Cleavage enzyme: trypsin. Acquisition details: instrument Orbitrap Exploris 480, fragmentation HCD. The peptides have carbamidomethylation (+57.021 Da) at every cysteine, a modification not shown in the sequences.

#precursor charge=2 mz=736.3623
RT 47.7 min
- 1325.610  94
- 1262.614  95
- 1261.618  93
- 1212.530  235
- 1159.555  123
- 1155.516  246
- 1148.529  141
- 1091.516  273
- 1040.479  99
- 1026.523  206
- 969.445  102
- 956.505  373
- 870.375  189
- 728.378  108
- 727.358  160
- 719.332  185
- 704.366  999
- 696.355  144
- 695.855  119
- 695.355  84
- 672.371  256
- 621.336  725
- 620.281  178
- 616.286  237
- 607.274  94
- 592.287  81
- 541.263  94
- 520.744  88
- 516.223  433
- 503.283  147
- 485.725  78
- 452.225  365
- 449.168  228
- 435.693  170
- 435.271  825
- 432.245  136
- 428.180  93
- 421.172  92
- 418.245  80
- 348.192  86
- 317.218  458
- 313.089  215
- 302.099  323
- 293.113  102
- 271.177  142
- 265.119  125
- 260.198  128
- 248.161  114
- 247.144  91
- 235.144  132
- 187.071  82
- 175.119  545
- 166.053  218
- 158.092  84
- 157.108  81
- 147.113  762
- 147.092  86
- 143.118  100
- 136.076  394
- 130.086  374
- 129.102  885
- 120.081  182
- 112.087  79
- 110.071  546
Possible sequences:
  RPM(ox)DPQEVADGLK 0.99
Calculated monoisotopic mass: 1470.7137 Da | Mass error: -2.5 ppm | Observed mass: 1470.710 Da | Order taken from the database: R1-D4, P5-E7
Labelled peaks:
* 147.113 = y1
* 260.198 = y2
* 317.218 = y3
* 432.245 = y4
* 503.283 = y5
* 956.505 = y9
* 516.223 = b4
* 870.375 = b7
* 435.693 = b7 2+
* 969.445 = b8
* 1040.479 = b9
* 520.744 = b9 2+
* 1155.516 = b10
* 1212.530 = b11
* 1325.610 = b12
* 129.102 = y1-H2O
* 130.086 = y1-NH3
* 452.225 = b4-CH4SO
* 1091.516 = b10-CH4SO
* 1148.529 = b11-CH4SO
* 1261.618 = b12-CH4SO
* 704.366 = precursor-CH4SO 2+
* 727.358 = precursor-H2O 2+
* 112.087 = R-NH3 immonium
* 1262.614 = b12-CH4SO isotope